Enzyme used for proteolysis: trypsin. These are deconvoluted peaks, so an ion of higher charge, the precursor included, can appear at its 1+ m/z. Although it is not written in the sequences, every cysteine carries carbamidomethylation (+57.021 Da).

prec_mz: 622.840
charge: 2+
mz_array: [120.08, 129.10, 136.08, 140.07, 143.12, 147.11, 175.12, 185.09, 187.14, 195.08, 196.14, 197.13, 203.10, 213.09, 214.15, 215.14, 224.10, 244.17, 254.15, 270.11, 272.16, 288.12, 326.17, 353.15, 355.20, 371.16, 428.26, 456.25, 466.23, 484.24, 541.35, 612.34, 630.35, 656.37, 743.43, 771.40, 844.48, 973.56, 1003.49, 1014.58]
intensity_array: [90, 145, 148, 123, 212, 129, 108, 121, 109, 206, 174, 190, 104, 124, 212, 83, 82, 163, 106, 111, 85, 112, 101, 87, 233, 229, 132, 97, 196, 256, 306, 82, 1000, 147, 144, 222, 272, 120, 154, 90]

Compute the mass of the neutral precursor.
(m/z − 1.00728) × 2 = 1243.665 Da.

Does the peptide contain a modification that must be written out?
No modifications to list.

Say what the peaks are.
630.35 is y6; 844.48 is y8; 484.24 is b5-18; 355.20 is int. LPGS; 371.16 is int. PGSE; 129.10 is y1-18; 743.43 is y7; 147.11 is y1; 213.09 is b2-18; 288.12 is b3; 270.11 is b3-18; 254.15 is int. TGI-18; 203.10 is a2; 1014.58 is y10; 272.16 is int. TGI; 612.34 is y6-18

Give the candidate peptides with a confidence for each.
ETGITLPGSELK - near certain

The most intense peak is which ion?
The ion at m/z 630.35 is y6, corresponding to the last 6 residues (PGSELK), charge 1+.

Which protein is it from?
Xylulose kinase (SFRICE_002513, A0A2H1VYC4, Spodoptera frugiperda), residues 485 to 496 (other genes whose proteins hold it: 1).

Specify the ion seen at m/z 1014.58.
Peak at m/z 1014.58, assigned y10: the last 10 residues (GITLPGSELK), charge 1+.